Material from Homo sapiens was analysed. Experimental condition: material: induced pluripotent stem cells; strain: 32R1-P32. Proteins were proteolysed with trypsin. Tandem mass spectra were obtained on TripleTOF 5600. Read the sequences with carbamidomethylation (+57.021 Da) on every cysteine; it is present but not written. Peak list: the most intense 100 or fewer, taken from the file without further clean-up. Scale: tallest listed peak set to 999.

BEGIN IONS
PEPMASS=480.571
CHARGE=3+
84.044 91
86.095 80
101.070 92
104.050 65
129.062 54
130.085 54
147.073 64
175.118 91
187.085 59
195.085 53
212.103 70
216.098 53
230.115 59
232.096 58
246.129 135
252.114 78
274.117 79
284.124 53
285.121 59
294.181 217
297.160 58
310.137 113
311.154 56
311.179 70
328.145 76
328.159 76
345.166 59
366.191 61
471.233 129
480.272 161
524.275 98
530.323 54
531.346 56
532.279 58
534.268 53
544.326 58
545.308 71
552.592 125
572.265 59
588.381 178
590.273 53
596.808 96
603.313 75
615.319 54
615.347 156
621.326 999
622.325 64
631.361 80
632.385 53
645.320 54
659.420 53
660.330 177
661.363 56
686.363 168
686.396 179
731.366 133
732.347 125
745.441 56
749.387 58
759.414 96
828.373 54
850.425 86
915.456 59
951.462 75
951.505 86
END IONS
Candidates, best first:
  SSGASVTTQPTEFK, high
PTMs: none; Neutral mass: 1438.691 Da; Residues the ladder does not order: S1-G3, A4-V6, T11-E12, F13-K14
Annotated peaks: 84.044 [immonium E-H2O], 101.070 [immonium Q], 130.085 [y1-NH3], 216.098 [int SGA], 232.096 [b3], 285.121 [b4-H2O], 294.181 [y2], 366.191 [y6-H2O++], 524.275 [y4], 572.265 [b7-H2O], 590.273 [b7], 603.313 [y5-H2O], 621.326 [y5], 622.325 [y5 isotope], 731.366 [y6-H2O], 732.347 [y6-NH3], 749.387 [y6], 850.425 [y7], 951.462 [y8]